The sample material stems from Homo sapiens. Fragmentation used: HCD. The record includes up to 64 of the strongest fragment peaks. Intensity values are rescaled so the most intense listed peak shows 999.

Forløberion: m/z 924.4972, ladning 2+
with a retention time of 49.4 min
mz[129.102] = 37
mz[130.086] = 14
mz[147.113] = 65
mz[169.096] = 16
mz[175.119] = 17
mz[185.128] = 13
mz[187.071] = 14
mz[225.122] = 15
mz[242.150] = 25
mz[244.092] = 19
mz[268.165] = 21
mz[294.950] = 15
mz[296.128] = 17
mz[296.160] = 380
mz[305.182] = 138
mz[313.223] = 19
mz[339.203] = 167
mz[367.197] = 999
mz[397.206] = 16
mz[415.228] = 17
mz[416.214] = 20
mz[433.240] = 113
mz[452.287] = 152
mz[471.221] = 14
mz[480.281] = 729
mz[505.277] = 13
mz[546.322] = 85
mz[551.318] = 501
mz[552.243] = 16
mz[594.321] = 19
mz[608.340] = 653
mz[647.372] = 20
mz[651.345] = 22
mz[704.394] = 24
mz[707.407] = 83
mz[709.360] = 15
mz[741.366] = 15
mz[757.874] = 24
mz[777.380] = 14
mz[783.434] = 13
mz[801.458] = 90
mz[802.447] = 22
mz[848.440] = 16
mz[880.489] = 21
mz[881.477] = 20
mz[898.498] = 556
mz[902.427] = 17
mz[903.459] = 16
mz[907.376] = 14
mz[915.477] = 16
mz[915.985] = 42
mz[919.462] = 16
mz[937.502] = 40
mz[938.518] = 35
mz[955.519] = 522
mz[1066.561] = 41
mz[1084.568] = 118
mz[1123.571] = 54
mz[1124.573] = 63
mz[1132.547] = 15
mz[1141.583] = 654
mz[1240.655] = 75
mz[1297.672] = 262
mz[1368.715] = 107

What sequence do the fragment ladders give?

Taking the precursor at m/z 924.4972 with its charge of 2+, we get a neutral mass of 1846.980 Da.

y ions in order from the C-terminus, measured from water plus a proton (19.018):
y1 147.113: +128.095 = K
y3 305.182: +158.069 = a gap that may be A + S, or G + T (this step gives no order)
y4 433.240: +128.058 = Q
y5 546.322: +113.082 = L/I
y6 647.372: +101.050 = T
y7 704.394: +57.022 = G
y9 898.498: +194.104 = maybe P + P
y10 955.519: +57.021 = G
y11 1084.568: +129.049 = E
y12 1141.583: +57.015 = G
y13 1240.655: +99.072 = V
y14 1297.672: +57.017 = G
y15 1368.715: +71.043 = A
From the last y ion to the whole peptide (MH+): 479.27 = a gap (residues unknown)

From the N-terminus, the b series, with one proton (1.007) as its origin:
b ion 225.122: +224.115 = a gap (residues unknown)
b ion 296.160: +71.038 = A
b ion 367.197: +71.037 = A
b ion 480.281: +113.084 = L/I
b ion 551.318: +71.037 = A
b ion 608.340: +57.022 = G
b ion 707.407: +99.067 = V

What the steps support is <224.115>AALAGVGEG<194.104>GTLQ<158.069>K; they leave the rest open. Leu and Ile weigh the same, so both are written L.

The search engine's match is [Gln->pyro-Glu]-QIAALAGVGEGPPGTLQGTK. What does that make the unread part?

Gap 224.115 -> [Gln->pyro-Glu]-QI (224.116)
Gap 194.104 -> PP (194.106)
Gap 158.069 -> GT (158.069)
Calculated mass 1846.979 Da; observed 1846.980 Da.

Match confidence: very strong, 99%
Fragment matches:
129.102: y1-H2O
130.086: y1-NH3
147.113: y1
185.128: internal IA
187.071: internal GE
225.122: b2
242.150: internal LQ
244.092: internal GEG
268.165: a3
296.160: b3
305.182: y3
339.203: a4
367.197: b4
415.228: y4-H2O
416.214: y4-NH3
433.240: y4
452.287: a5
480.281: b5
546.322: y5
551.318: b6
594.321: internal PPGTLQ
608.340: b7
647.372: y6
704.394: y7
707.407: b8
783.434: y8-H2O
880.489: y9-H2O
881.477: y9-NH3
898.498: y9
915.985: prec-NH3(2+)
937.502: y10-H2O
955.519: y10
1066.561: y11-H2O
1084.568: y11
1123.571: y12-H2O
1124.573: y12-H2O isotope
1141.583: y12
1240.655: y13
1297.672: y14
1368.715: y15